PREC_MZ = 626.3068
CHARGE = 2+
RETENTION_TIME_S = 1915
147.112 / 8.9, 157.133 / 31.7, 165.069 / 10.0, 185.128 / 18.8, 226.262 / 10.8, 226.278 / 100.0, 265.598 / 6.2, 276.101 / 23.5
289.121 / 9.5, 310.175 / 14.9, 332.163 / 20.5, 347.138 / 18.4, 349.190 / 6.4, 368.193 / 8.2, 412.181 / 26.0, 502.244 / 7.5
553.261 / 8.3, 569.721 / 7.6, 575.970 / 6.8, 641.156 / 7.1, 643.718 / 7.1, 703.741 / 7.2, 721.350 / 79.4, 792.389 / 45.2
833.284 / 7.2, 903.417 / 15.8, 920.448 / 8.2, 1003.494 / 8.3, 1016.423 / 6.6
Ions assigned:
| m/z | ion |
|---|---|
| 147.112 | y1 |
| 310.175 | y2 |
| 553.261 | y4 |
| 721.350 | y6 |
| 792.389 | y7 |
| 920.448 | y8 |
| 185.128 | b2 |
| 332.163 | b3 |
| 903.417 | y8-NH3 |
| 157.133 | a2 |
| 276.101 | internal M(ox)Q |
| 347.138 | internal M(ox)QA |
| 368.193 | internal QAPA |
| 412.181 | internal PAQD |
Assignment: AIM(ox)QAPAQDYK
Conf.: high, 99%
Molecular formula: C54H86N14O18S
Calculated mass: 1250.5965 Da
Share of listed intensity explained: 61%
Protein: Eukaryotic translation initiation factor 3 subunit K (CHLRE_12g515650v5, A8JHW7)
Position in protein: 63-73
Stretches of unproven order: A1-I2, P6-A7, Q8-D9

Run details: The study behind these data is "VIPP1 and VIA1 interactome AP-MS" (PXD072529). The study covers Synechocystis sp. PCC 6803 and Chlamydomonas reinhardtii. Experimental condition: extract: co-immunoprecipitation eluate, in-gel trypsin digest. The peptides result from digestion with trypsin. Fragmentation was carried out by HCD.